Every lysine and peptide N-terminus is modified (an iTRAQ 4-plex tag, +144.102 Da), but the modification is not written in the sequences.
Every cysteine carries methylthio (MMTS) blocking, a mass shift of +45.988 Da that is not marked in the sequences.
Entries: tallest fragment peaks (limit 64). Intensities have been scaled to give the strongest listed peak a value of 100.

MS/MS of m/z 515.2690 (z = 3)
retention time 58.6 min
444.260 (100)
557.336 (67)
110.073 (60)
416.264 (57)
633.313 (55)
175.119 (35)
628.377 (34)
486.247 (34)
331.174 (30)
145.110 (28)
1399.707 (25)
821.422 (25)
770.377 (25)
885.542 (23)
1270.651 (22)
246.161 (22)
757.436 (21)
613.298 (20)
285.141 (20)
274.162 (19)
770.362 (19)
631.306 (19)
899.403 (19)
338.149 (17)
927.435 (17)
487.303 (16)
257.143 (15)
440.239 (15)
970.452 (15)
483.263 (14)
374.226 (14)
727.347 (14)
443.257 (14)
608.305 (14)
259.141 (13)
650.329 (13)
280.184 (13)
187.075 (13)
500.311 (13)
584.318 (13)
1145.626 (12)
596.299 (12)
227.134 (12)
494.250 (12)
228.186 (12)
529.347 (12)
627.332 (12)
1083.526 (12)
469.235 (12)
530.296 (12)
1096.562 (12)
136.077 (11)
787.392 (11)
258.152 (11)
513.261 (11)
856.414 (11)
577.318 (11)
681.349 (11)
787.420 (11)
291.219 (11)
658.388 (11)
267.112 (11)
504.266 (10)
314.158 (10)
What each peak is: y(1) = 175.119 | y(5) = 650.329 | y(6) = 787.392 | y(8) 2+ = 494.250 | y(11) = 1270.651 | b(2) = 331.174 | b(3) = 444.260 | b(4) = 557.336 | b(5) = 628.377 | b(6) = 757.436 | y(4)-NH3 = 486.247 | y(5)-NH3 = 633.313 | y(6)-NH3 = 770.362 | y(7)-NH3 = 899.403 | y(8)-NH3 = 970.452 | y(9)-NH3 = 1083.526 | y(11)-NH3 2+ = 627.332 | a(1) = 246.161 | a(3) = 416.264 | a(4) = 529.347 | imm H = 110.073 | cleaved tag = 145.110
Sequence: EGLLAEHFGRDR
ID confidence: 99%
Modifications: only the fixed ones; Monoisotopic mass: 1542.8025 Da; Explained intensity: 53%; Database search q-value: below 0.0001; Organism: Acidithiobacillus ferrooxidans; Observed mass: 1542.785 Da; Order taken from the database: F8-D11

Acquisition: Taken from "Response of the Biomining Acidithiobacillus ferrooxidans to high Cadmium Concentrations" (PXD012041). Derived from Acidithiobacillus ferrooxidans ATCC 53993. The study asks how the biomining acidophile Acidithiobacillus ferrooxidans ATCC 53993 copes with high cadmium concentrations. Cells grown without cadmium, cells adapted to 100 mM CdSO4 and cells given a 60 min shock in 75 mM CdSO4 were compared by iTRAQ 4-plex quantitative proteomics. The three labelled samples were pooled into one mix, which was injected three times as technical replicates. The sample: strain: ATCC 53993; material: cells; itraq mix: control (114), adapted to 100 mM CdSO4 (115), 60 min shock in 75 mM CdSO4 (116). Proteins were subjected to digestion with trypsin. Instrument | TripleTOF 5600.